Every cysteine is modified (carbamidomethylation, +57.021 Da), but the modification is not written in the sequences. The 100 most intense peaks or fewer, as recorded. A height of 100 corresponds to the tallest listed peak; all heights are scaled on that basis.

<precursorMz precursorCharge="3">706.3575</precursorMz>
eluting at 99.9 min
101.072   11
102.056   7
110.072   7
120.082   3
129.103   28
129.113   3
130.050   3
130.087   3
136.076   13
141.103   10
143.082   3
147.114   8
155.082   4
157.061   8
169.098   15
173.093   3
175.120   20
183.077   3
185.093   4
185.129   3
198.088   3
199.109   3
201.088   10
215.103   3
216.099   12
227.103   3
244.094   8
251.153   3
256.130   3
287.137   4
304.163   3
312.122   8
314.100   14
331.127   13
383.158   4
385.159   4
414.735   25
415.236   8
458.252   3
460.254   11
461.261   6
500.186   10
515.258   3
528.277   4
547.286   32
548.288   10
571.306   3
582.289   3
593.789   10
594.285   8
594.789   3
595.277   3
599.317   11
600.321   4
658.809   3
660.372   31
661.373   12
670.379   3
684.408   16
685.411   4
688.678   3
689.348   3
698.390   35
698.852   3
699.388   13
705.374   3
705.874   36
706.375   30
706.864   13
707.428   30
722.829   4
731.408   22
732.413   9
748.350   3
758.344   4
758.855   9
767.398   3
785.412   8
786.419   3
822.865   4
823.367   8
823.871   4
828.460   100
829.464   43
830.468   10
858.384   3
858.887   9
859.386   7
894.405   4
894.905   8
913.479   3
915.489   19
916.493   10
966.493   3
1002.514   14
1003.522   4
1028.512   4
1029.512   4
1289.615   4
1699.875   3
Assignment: KLGNDAVSQDSSSPALSGVER [confident]
Calculated monoisotopic mass: 2116.0396 Da
Mass error: +5.2 ppm
Explained intensity: 61%
Cleavages seen: 15 of 20
Protein's organism: Homo sapiens
Precursor neutral mass: 2116.051 Da
Identified fragments:
175.120: y1 +R
304.163: y2 +E
460.254: y4 +GV
547.286: y5 +S
660.372: y6 +L
731.408: y7 +A
828.460: y8 +P
414.735: y8 2+
915.489: y9 +S
458.252: y9 2+
1002.514: y10 +S
528.277: b5
599.317: b6 +A
698.390: b7 +V
785.412: b8 +S
913.479: b9 +Q
1028.512: b10 +D
1289.615: b13 +SSS
287.137: y2-NH3
593.789: y12-H2O 2+
141.103: b3-H2O 2+
256.130: b5-NH3 2+
582.289: b6-NH3
767.398: b8-H2O
169.098: internal PA
185.093: internal SP
185.129: internal AL
198.088: internal SQ-H2O
216.099: internal SQ
244.094: internal QD
331.127: internal SQD
101.072: imm Q
102.056: imm E
129.113: imm R
415.236: y8 2+ isotope
461.261: y4 isotope
548.288: y5 isotope
600.321: b6 isotope
661.373: y6 isotope
699.388: b7 isotope
732.413: y7 isotope
786.419: b8 isotope
829.464: y8 isotope
830.468: y8 2nd isotope
916.493: y9 isotope
1003.522: y10 isotope
1029.512: b10 isotope

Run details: Organism(s): Homo sapiens. Experimental condition: material: cell line; strain: OVCA433. The digesting enzyme was trypsin. Dissociation method: HCD.